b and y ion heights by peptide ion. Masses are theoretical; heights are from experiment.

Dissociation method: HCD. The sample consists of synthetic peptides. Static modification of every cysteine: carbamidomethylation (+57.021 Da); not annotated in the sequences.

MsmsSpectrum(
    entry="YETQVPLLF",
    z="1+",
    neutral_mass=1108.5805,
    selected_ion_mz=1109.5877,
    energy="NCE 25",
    peaks={279.1703: (11, "y2"), 293.1132: (7, "b2"), 392.2544: (1, "y3"), 394.1609: (4, "b3"), 489.3072: (100, "y4"), 522.2195: (24, "b4"), 588.3755: (11, "y5"), 621.2878: (51, "b5"), 716.4341: (1, "y6"), 718.3406: (3, "b6"), 817.4818: (2, "y7"), 831.4247: (8, "b7"), 944.5088: (26, "b8")}
)

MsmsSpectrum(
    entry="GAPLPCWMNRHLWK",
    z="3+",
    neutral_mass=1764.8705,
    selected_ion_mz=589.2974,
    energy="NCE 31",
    peaks={129.0659: (5, "b2"), 147.1128: (4, "y1"), 226.1186: (5, "b3"), 333.1921: (6, "y2"), 339.2027: (1, "b4"), 446.2762: (2, "y3"), 585.8031: (2, "y8++"), 665.8184: (4, "y9++"), 714.3448: (100, "y10++"), 770.8868: (10, "y11++"), 819.4132: (18, "y12++"), 853.4791: (1, "y6"), 984.5196: (1, "y7"), 1170.5989: (1, "y8"), 1427.6824: (1, "y10")}
)

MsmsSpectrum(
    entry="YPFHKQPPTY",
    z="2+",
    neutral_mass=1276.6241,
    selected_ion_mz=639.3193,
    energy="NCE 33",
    peaks={182.0812: (7, "y1"), 261.1234: (14, "b2"), 283.1288: (7, "y2"), 380.1816: (28, "y3"), 401.2057: (1, "b6++"), 408.1918: (4, "b3"), 435.7271: (13, "y7++"), 449.7321: (12, "b7++"), 477.2344: (100, "y4"), 498.2585: (5, "b8++"), 509.2613: (8, "y8++"), 545.2507: (9, "b4"), 548.7823: (15, "b9++"), 557.7877: (25, "y9++"), 605.2930: (2, "y5"), 673.3456: (8, "b5"), 733.3879: (8, "y6"), 801.4042: (18, "b6"), 870.4468: (12, "y7"), 898.4570: (5, "b7"), 1017.5153: (7, "y8"), 1096.5575: (1, "b9"), 1114.5680: (2, "y9")}
)

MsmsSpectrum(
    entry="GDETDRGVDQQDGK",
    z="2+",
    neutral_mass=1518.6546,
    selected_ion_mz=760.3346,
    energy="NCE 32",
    peaks={147.1128: (18, "y1"), 173.0557: (7, "b2"), 204.1343: (84, "y2"), 302.0983: (6, "b3"), 319.1612: (37, "y3"), 447.2198: (12, "y4"), 473.1991: (2, "b9++"), 501.7518: (20, "y9++"), 518.1729: (2, "b5"), 559.2653: (5, "y10++"), 575.2784: (32, "y5"), 609.7891: (15, "y11++"), 674.3104: (51, "y12++"), 690.3053: (17, "y6"), 731.2955: (3, "b7"), 830.3639: (24, "b8"), 846.3952: (9, "y8"), 945.3908: (100, "b9"), 1002.4963: (2, "y9"), 1073.4495: (29, "b10"), 1117.5232: (3, "y10"), 1201.5079: (29, "b11"), 1218.5709: (4, "y11"), 1316.5349: (54, "b12"), 1373.5564: (14, "b13")}
)

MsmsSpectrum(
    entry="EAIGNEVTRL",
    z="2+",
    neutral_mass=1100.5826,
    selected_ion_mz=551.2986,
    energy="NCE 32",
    peaks={132.1019: (1, "y1"), 201.0870: (28, "b2"), 288.2030: (6, "y2"), 314.1711: (2, "b3"), 366.2060: (1, "y6++"), 371.1925: (1, "b4"), 389.2507: (20, "y3"), 394.7167: (1, "y7++"), 451.2587: (4, "y8++"), 485.7513: (1, "b9++"), 486.7773: (1, "y9++"), 488.3191: (24, "y4"), 614.2780: (1, "b6"), 617.3617: (21, "y5"), 731.4046: (22, "y6"), 788.4261: (100, "y7"), 901.5101: (20, "y8"), 970.4952: (1, "b9"), 972.5472: (2, "y9")}
)

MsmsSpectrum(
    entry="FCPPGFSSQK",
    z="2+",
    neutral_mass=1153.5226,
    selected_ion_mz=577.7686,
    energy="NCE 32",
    peaks={147.1128: (16, "y1"), 275.1714: (3, "y2"), 308.1064: (8, "b2"), 327.1663: (1, "y6++"), 362.2034: (9, "y3"), 375.6927: (6, "y7++"), 405.1591: (58, "b3"), 449.2354: (13, "y4"), 559.2333: (3, "b5"), 596.3038: (7, "y5"), 653.3253: (14, "y6"), 706.3018: (3, "b6"), 750.3781: (100, "y7"), 793.3338: (2, "b7")}
)

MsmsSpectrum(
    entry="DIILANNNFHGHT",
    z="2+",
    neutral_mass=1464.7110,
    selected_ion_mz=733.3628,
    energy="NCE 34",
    peaks={120.0655: (1, "y1"), 229.1183: (100, "b2"), 257.1244: (9, "y2"), 314.1459: (12, "y3"), 342.2024: (52, "b3"), 451.2048: (23, "y4"), 455.2864: (7, "b4"), 470.7047: (3, "y8++"), 506.2232: (5, "y9++"), 526.3235: (2, "b5"), 562.7653: (5, "y10++"), 598.2732: (8, "y5"), 619.3073: (2, "y11++"), 712.3162: (6, "y6"), 826.3591: (8, "y7"), 940.4020: (19, "y8"), 1011.4391: (34, "y9"), 1124.5232: (23, "y10"), 1237.6073: (5, "y11")}
)

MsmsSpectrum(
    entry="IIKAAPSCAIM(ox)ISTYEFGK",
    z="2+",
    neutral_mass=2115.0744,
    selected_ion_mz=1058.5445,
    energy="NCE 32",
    peaks={147.1128: (44, "y1"), 204.1343: (50, "y2"), 227.1754: (41, "b2"), 351.2027: (75, "y3"), 426.3075: (100, "b4"), 480.2453: (37, "y4"), 497.3446: (95, "b5"), 643.3086: (62, "y5"), 744.3563: (26, "y6"), 818.9255: (22, "b15++"), 831.3883: (87, "y7"), 944.4724: (49, "y8"), 945.4604: (30, "y17++"), 1091.5078: (37, "y9"), 1522.6917: (22, "y13"), 1619.7444: (68, "y14")}
)

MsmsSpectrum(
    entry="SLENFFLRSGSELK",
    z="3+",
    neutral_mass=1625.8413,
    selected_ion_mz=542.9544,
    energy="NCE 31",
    peaks={147.1128: (9, "y1"), 201.1234: (19, "b2"), 260.1969: (13, "y2"), 330.1660: (2, "b3"), 388.7167: (2, "y7++"), 444.2089: (1, "b4"), 445.2587: (4, "y8++"), 476.2715: (1, "y4"), 518.7929: (8, "y9++"), 533.2930: (1, "y5"), 592.3271: (12, "y10++"), 620.3250: (2, "y6"), 649.3486: (33, "y11++"), 713.8699: (100, "y12++"), 740.8752: (1, "b13++"), 770.4119: (4, "y13++"), 776.4261: (2, "y7"), 889.5101: (3, "y8"), 1036.5786: (4, "y9"), 1151.5844: (2, "b10"), 1183.6470: (1, "y10")}
)

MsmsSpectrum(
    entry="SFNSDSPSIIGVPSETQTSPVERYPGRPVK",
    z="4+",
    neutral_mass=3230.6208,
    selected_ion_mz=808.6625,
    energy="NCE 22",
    peaks={147.1128: (1, "y1"), 235.1077: (16, "b2"), 343.2340: (1, "y3"), 349.1506: (5, "b3"), 436.1827: (4, "b4"), 486.7905: (1, "y8++"), 538.6301: (1, "y14+++"), 551.2096: (7, "b5"), 572.3127: (1, "y15+++"), 615.3269: (1, "y16+++"), 638.2416: (5, "b6"), 649.3724: (3, "y11++"), 653.4093: (1, "y6"), 676.6885: (100, "y18+++"), 692.8884: (3, "y12++"), 709.7113: (4, "y19+++"), 728.7184: (4, "y20+++"), 743.4122: (5, "y13++"), 766.4131: (8, "y21+++"), 807.4415: (3, "y14++"), 822.3264: (2, "b8"), 833.1185: (1, "y23+++"), 857.9654: (5, "y15++"), 865.4694: (11, "y24+++"), 894.4801: (6, "y25+++"), 922.4867: (2, "y16++"), 932.8224: (3, "y26+++"), 935.4105: (8, "b9"), 961.8331: (5, "y27+++"), 966.0027: (4, "y17++"), 999.8474: (14, "y28+++"), 1014.5291: (91, "y18++"), 1048.4945: (3, "b10"), 1064.0632: (3, "y19++"), 1092.5740: (17, "y20++"), 1105.5160: (14, "b11"), 1149.1161: (5, "y21++"), 1204.5845: (8, "b12"), 1297.7004: (1, "y24++"), 1297.7375: (1, "y11")}
)